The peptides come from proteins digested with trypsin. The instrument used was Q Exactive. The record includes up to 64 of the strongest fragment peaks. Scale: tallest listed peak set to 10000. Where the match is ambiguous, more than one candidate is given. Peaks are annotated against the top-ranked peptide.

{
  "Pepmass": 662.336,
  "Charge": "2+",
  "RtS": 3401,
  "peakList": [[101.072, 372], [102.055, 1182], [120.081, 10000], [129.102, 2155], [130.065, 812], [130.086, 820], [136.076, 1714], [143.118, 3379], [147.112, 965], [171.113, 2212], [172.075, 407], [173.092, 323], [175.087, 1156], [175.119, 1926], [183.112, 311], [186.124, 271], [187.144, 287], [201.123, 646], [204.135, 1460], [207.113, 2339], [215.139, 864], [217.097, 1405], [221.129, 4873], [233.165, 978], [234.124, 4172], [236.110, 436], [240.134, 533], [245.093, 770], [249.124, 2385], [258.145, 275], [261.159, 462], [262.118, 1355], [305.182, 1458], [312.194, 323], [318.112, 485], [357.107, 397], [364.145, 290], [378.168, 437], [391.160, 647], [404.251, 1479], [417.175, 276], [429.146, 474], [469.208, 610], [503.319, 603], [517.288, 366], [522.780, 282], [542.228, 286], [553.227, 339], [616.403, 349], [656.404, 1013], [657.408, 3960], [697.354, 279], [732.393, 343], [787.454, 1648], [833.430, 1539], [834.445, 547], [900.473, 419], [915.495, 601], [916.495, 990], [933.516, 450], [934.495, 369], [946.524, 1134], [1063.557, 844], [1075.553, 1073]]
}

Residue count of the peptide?
It has 12 residues.

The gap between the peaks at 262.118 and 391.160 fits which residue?
They sit 129.042 apart, and that matches glutamate (E) (residue mass 129.043).

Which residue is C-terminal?
Lysine (K).

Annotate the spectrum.
120.081 [immonium F] | 234.124 [a2] | 129.102 [y1-H2O] | 404.251 [y4] | 204.135 [y2] | 305.182 [y3] | 262.118 [b2] | 102.055 [immonium E] | 147.112 [y1] | 130.086 [y1-NH3] | 245.093 [b2-NH3] | 391.160 [b3] | 503.319 [y5] | 915.495 [y9-H2O] | 240.134 [int. VTG-H2O] | 318.112 [int. AMD] | 933.516 [y9] | 616.403 [y6] | 258.145 [int. VTG] | 186.124 [y2-H2O]

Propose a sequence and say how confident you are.
NFEAMDIVVTGK
How sure: 99%